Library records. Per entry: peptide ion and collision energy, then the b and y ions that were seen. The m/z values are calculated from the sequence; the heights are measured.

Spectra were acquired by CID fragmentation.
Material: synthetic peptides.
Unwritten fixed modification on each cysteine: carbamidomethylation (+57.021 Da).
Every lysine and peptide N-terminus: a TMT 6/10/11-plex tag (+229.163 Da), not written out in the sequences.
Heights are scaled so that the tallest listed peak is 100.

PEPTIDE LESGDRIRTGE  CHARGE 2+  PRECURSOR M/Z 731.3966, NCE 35
343.254   13 b_1
444.243   13 b_6++
462.231   7 y_4
472.297   39 b_2
495.752   13 y_9++
559.329   11 b_3
560.273   4 y_10++
575.315   15 y_5
578.835   28 b_8++
616.350   20 b_4
629.359   4 b_9++
657.870   100 b_10++
846.443   4 y_7
887.478   7 b_6
990.496   15 y_9
1119.539   7 y_10

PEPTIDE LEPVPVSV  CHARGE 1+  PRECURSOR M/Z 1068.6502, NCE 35
343.254   6 b_1
401.239   8 y_4
472.297   47 b_2
569.350   19 b_3
597.361   7 y_6
668.418   100 b_4
726.403   3 y_7
765.471   4 b_5
864.539   70 b_6
951.571   63 b_7

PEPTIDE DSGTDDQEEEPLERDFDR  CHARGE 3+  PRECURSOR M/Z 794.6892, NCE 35
290.146   1 y_2
345.197   10 b_1
354.675   9 y_5++
419.196   1 y_6++
432.229   3 b_2
437.214   27 y_3
475.738   7 y_7++
489.251   7 b_3
524.265   43 y_8++
552.241   8 y_4
588.786   19 y_9++
590.298   10 b_4
653.307   21 y_10++
705.325   43 b_5
708.342   11 y_5
717.828   4 y_11++
781.858   59 y_12++
820.352   59 b_6
837.385   2 y_6
839.371   37 y_13++
896.885   1 y_14++
915.913   7 b_14++
947.409   2 y_15++
948.411   8 b_7
950.469   3 y_7
973.427   68 b_15++
975.919   9 y_16++
1019.435   27 y_17++
1047.522   6 y_8
1077.453   10 b_8
1104.474   100 b_17++
1206.496   20 b_9
1305.607   1 y_10
1335.539   17 b_10
1432.591   9 b_11
1434.650   3 y_11
1674.718   4 b_13

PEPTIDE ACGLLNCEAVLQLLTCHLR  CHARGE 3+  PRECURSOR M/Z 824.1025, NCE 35
288.203   4 y_2
301.207   5 b_1
343.674   1 y_5++
400.216   3 y_6++
425.262   17 y_3
456.758   6 y_7++
461.238   6 b_2
518.259   7 b_3
520.787   14 y_8++
577.329   21 y_9++
585.293   49 y_4
626.863   7 y_10++
631.344   58 b_4
662.382   9 y_11++
686.340   100 y_5
726.903   2 y_12++
744.428   73 b_5
799.424   90 y_6
806.919   6 y_13++
858.471   48 b_6
863.940   4 y_14++
912.508   64 y_7
920.482   2 y_15++
977.024   1 y_16++
1005.535   3 y_17++
1018.501   9 b_7
1040.567   79 y_8
1085.550   3 y_18++
1092.052   22 b_17++
1147.544   14 b_8
1148.594   43 b_18++
1153.651   58 y_9
1218.581   39 b_9
1252.719   12 y_10
1317.649   35 b_10
1323.757   7 y_11
1430.733   14 b_11
1452.799   2 y_12
1558.792   5 b_12

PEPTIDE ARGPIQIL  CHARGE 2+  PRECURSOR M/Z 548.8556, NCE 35
245.186   3 y_2
301.207   1 b_1
362.737   5 b_5++
426.766   100 b_6++
457.308   4 b_2
483.308   37 b_7++
514.330   2 b_3
583.381   1 y_5
640.403   1 y_6
724.467   7 b_5
796.504   1 y_7
852.525   19 b_6
965.609   2 b_7

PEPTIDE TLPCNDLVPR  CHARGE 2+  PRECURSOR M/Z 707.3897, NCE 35
272.172   12 y_2
331.218   26 b_1
357.201   2 y_6++
371.240   4 y_3
444.302   37 b_2
484.324   100 y_4
485.742   5 y_8++
541.355   1 b_3
542.284   2 y_9++
599.351   5 y_5
701.385   1 b_4
713.394   1 y_6
815.428   5 b_5
873.425   4 y_7
930.455   74 b_6
970.477   63 y_8
1043.539   10 b_7
1083.562   13 y_9
1142.608   22 b_8
1239.661   3 b_9

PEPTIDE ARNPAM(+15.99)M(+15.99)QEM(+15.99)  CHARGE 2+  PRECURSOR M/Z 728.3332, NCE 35
571.351   22 b_3
581.289   22 b_8++
645.810   100 b_9++
739.441   11 b_5
885.315   11 y_7
886.477   22 b_6

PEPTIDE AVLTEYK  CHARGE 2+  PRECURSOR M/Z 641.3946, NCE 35
301.207   65 b_1
376.276   34 y_1
400.276   78 b_2
491.295   1 y_6++
513.360   63 b_3
539.339   87 y_2
614.407   31 b_4
668.382   30 y_3
743.450   68 b_5
769.429   94 y_4
882.513   100 y_5
906.513   19 b_6
981.582   51 y_6

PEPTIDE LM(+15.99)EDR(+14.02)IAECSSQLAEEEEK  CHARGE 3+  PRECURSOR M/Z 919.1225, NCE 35
317.684   2 y_3++
343.254   7 b_1
376.276   21 y_1
382.205   2 y_4++
452.742   2 b_5++
482.245   1 y_6++
490.290   3 b_2
505.318   13 y_2
509.284   4 b_6++
538.787   4 y_7++
544.802   9 b_7++
602.817   7 y_8++
609.323   6 b_8++
619.332   9 b_3
634.361   19 y_3
646.333   4 y_9++
689.849   46 y_10++
732.855   7 b_10++
734.359   13 b_4
763.404   56 y_4
769.864   9 y_11++
776.371   17 b_11++
834.385   14 y_12++
840.400   40 b_12++
869.904   53 y_13++
892.446   100 y_5
896.942   62 b_13++
904.476   14 b_5
926.446   2 y_14++
932.461   12 b_14++
963.483   29 y_6
996.982   28 b_15++
1011.504   40 y_15++
1017.560   17 b_6
1061.503   21 b_16++
1069.018   14 y_16++
1076.567   20 y_7
1088.597   6 b_7
1126.025   22 b_17++
1133.539   12 y_17++
1190.546   30 b_18++
1204.626   8 y_8
1207.057   8 y_18++
1217.640   6 b_8
1291.658   22 y_9
1377.670   2 b_9
1378.690   4 y_10
1538.721   4 y_11
1551.734   3 b_11
1667.763   2 y_12
1679.793   14 b_12
1792.877   1 b_13
1992.957   1 b_15

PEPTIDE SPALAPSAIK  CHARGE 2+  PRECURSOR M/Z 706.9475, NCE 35
317.202   25 b_1
372.744   2 y_5++
376.276   22 y_1
485.292   14 b_3
489.360   10 y_2
548.850   5 y_9++
560.397   5 y_3
598.376   38 b_4
647.429   6 y_4
669.413   64 b_5
744.482   100 y_5
815.519   34 y_6
853.498   2 b_7
924.535   7 b_8
928.603   10 y_7
999.640   3 y_8
1037.619   9 b_9
1096.693   49 y_9

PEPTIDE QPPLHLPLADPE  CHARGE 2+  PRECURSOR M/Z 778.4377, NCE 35
245.113   3 y_2
358.229   4 b_1
360.140   1 y_3
458.284   9 b_6++
506.811   6 b_7++
563.353   7 b_8++
598.871   7 b_9++
599.827   4 y_11++
641.314   13 y_6
656.385   100 b_10++
665.418   5 b_4
704.911   4 b_11++
754.398   5 y_7
802.477   10 b_5
891.457   1 y_8
915.561   38 b_6
1196.735   2 b_9
1198.647   5 y_11
1311.762   7 b_10

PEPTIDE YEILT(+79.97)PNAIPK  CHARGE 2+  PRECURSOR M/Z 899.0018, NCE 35
376.276   8 y_1
386.250   1 y_5++
393.234   4 b_1
473.328   88 y_2
522.276   15 b_2
586.413   6 y_3
635.360   16 b_3
657.450   5 y_4
748.444   15 b_4
771.493   5 y_5
868.545   100 y_6
929.458   1 b_5
1049.559   1 y_7
1140.554   2 b_7
1162.643   3 y_8
1211.591   5 b_8
1275.728   2 y_9
1324.675   25 b_9

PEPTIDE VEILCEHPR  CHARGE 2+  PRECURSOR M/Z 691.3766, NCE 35
272.172   15 y_2
329.239   27 b_1
409.231   58 y_3
458.281   54 b_2
527.261   2 y_8++
538.273   9 y_4
555.794   29 b_7++
571.365   33 b_3
604.321   7 b_8++
684.449   16 b_4
698.304   19 y_5
811.388   32 y_6
844.480   22 b_5
924.472   48 y_7
973.523   100 b_6
1053.515   60 y_8
1110.582   39 b_7
1207.634   7 b_8

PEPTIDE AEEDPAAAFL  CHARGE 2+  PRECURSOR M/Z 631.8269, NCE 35
279.170   36 y_2
350.207   6 y_3
421.245   6 y_4
492.282   6 y_5
589.334   3 y_6
674.319   3 b_4
842.409   6 b_6
913.446   18 b_7
984.484   100 b_8